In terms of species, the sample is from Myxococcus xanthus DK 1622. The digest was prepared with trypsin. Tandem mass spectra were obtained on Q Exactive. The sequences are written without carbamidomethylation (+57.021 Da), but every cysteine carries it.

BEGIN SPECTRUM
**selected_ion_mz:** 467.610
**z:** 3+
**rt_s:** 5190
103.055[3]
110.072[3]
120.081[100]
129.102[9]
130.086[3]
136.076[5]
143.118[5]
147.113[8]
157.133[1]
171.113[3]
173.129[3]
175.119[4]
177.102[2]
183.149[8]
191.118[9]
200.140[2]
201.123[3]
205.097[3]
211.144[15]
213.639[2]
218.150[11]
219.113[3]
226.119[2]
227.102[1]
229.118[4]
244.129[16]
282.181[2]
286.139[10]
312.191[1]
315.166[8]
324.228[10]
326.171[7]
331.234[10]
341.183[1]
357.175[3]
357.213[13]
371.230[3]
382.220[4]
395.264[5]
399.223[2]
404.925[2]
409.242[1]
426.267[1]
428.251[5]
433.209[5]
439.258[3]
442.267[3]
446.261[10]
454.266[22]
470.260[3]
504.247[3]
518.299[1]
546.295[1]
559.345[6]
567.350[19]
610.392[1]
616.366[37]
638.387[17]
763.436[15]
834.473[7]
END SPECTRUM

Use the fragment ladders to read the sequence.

Precursor: m/z 467.610; charge: 3+; neutral mass: 1399.808 Da.

y ladder as read from the C-terminus, with water plus a proton (19.018) as the base:
y1 147.113: +128.095 = K
y2 218.150: +71.037 = A
y3 331.234: +113.084 = L/I
y4 446.261: +115.027 = D
y5 559.345: +113.084 = L/I
y6 616.366: +57.021 = G
y7 763.436: +147.070 = F
y8 834.473: +71.037 = A
From the final y ion to the full peptide (MH+): 566.34 = residues left unassigned

b series | from N-terminus | start H+ (1.007):
b2 244.129: +243.122 = tentatively D + K, or R + S, order unknown
b3 341.183: +97.054 = P
b4 454.266: +113.083 = L/I
b5 567.350: +113.084 = L/I
b6 638.387: +71.037 = A

Combined: {243.122}PLLAFGLDLAK. These steps give only the mass of each gap. L = Leu or Ile.

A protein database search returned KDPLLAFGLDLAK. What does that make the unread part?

243.122: KD, 243.122 by calculation
Total: 1399.808 Da calculated, 1399.808 Da from the precursor.

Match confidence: 99%
Fragment matches:
imm. F 120.081
y1-18 129.102
y1-17 130.086
int(GL-28) 143.118
y1 147.113
int(GL) 171.113
int(FG-28) 177.102
int(PL-28) 183.149
int(AF-28) 191.118
y2-18 200.140
y2-17 201.123
int(FG) 205.097
int(PL) 211.144
y2 218.150
int(AF) 219.113
b2-18 226.119
b2-17 227.102
int(LD) 229.118
b2 244.129
int(GLD) 286.139
int(PLL) 324.228
int(DPL) 326.171
y3 331.234
b3 341.183
y7^2+ 382.220
int(PLLA) 395.264
int(GLDL) 399.223
y4-18 428.251
int(FGLD) 433.209
int(DPLL) 439.258
y4 446.261
b4 454.266
y5 559.345
b5 567.350
a6 610.392
y6 616.366
b6 638.387
y7 763.436
y8 834.473